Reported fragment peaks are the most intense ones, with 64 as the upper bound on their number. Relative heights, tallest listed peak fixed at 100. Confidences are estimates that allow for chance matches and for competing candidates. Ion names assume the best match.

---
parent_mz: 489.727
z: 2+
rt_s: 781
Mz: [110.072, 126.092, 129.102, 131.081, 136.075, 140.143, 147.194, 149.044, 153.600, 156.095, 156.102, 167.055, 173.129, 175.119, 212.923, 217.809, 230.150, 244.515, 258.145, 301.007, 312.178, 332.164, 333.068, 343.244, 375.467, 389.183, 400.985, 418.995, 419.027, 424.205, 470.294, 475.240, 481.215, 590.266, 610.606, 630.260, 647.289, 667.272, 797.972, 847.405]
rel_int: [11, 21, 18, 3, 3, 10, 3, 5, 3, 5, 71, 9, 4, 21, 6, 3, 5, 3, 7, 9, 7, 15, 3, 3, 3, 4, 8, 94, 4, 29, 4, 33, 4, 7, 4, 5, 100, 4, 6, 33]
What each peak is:
| m/z | ion |
|---|---|
| 110.072 | imm. H |
| 136.075 | imm. Y |
| 175.119 | y1 |
| 230.150 | internal K(+72.02)G-CO |
| 258.145 | internal K(+72.02)G |
| 312.178 | y2 |
| 332.164 | b2 |
| 389.183 | b3 |
| 424.205 | y6++ |
| 475.240 | y3 |
| 481.215 | p-NH3++ |
| 590.266 | y4 |
| 630.260 | y5-NH3 |
| 647.289 | y5 |
| 667.272 | b5 |
| 847.405 | y6 |
Peptide candidates:
1. MK(+72.02)GDYHR 90%
PTMs: lactylation on K2
Molecular formula: C41H63N13O13S
Intensity explained: 48%
Bond coverage: 6 of 6
Residues the ladder does not order: none

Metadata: The sample was prepared from Frankliniella sp. BIOUG14947-G11. Whole thrips ground in liquid nitrogen, urea lysis, TCA precipitation, trypsin digestion, anti-L-lactyllysine antibody immunoaffinity enrichment; nanoLC reversed-phase C18, 60 min gradient, Orbitrap data-dependent MS/MS (HCD). Recorded for this sample: material: whole insect; extract: anti-lactyllysine immunoaffinity enrichment. The proteins were cleaved with trypsin. Fragmentation: HCD; instrument: Q Exactive HF.